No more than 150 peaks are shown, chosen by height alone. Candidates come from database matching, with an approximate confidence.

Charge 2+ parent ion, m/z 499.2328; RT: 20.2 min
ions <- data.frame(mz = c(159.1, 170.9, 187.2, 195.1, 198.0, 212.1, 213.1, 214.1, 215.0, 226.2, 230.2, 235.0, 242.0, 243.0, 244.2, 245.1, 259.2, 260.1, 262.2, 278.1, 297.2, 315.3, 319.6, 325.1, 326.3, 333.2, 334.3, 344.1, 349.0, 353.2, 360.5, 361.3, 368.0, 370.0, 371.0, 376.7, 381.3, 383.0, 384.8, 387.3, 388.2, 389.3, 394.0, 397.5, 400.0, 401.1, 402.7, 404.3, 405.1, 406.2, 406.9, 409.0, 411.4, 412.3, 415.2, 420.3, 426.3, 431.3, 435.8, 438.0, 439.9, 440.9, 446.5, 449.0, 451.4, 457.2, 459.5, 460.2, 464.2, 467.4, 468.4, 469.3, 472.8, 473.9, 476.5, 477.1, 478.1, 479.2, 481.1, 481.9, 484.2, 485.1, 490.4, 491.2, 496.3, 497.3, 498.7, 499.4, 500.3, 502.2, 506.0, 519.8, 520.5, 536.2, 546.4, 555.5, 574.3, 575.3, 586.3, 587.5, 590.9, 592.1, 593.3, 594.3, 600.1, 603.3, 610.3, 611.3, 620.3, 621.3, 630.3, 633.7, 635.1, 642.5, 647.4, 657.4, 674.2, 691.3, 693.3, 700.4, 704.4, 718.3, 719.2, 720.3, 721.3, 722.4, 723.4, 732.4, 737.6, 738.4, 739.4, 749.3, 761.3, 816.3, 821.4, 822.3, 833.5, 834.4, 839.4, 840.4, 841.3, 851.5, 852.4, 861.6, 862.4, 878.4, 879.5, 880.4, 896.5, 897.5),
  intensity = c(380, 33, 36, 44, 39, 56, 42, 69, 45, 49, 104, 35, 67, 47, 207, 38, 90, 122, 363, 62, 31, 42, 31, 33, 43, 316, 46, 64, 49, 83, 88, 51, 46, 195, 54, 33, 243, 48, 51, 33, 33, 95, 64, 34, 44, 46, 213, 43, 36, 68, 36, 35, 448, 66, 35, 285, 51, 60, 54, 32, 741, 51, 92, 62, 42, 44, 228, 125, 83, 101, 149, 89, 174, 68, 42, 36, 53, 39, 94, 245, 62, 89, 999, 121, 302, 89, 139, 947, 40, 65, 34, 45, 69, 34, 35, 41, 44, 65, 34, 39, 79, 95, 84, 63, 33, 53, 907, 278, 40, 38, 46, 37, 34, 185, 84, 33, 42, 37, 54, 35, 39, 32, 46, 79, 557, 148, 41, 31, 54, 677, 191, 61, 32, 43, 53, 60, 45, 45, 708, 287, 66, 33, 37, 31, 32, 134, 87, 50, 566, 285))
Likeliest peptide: TGTQNYADK [99%]
PTMs: none | Chemical formula: C41H64N12O17 | Precursor error: -0.2 ppm | Bond coverage: 7 of 8 | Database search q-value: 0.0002 | Residues whose order the peaks leave open: D8-K9
Annotated peaks: 490.4 [precursor-H2O^2]; 610.3 [y(5)]; 839.4 [y(7)]; 738.4 [y(6)]; 896.5 [y(8)]; 159.1 [b(2)]; 262.2 [y(2)]; 333.2 [y(3)]; 496.3 [y(4)]; 840.4 [y(7) isotope]; 420.3 [y(7)^2]; 897.5 [y(8) isotope]; 611.3 [y(5) isotope]; 244.2 [y(2)-H2O]; 370.0 [y(6)^2]; 739.4 [y(6) isotope]; 878.4 [y(8)-H2O]; 260.1 [b(3)]; 497.3 [y(4) isotope]; 485.1 [b(5)-NH3]; 647.4 [b(6)-H2O]; 720.3 [y(6)-H2O]; 502.2 [b(5)]; 484.2 [b(5)-H2O]; 821.4 [y(7)-H2O]; 834.4 [b(8)-NH3]; 718.3 [b(7)-H2O]

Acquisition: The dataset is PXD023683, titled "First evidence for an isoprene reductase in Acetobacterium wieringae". Proteins were digested with trypsin. Instrument: Orbitrap Fusion Lumos, HCD. The fragment scans are low resolution (about ±0.5 m/z).